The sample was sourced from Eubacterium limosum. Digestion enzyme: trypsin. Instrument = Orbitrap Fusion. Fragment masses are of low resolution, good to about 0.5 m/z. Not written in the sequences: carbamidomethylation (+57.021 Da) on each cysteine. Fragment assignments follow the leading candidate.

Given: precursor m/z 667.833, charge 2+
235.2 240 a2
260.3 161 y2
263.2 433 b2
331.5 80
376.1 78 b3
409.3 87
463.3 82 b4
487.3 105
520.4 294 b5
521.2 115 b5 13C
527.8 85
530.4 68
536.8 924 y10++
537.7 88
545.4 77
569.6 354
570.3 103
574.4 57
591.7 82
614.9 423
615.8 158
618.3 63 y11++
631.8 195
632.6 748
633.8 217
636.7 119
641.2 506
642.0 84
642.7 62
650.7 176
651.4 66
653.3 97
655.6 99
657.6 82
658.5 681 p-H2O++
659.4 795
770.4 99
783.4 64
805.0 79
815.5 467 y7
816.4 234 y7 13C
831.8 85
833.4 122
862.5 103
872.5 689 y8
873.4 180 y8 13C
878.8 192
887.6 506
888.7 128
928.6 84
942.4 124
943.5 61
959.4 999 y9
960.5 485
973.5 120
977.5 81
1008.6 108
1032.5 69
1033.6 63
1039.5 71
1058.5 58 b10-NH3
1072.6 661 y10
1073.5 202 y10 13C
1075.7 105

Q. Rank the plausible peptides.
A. VYISGPDNNDLK
Probability: 0.99
Other possibilities: none close

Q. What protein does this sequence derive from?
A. Uncharacterized protein (B2M23_13005, A0AAC9QVQ1), residues 27 to 38; number of other genes with the same peptide: 2.

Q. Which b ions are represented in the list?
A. b2, b3, b4 and b5.

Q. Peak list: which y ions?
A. y2, y7, y8, y9, y10 and y11.

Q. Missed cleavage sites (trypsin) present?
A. No missed sites.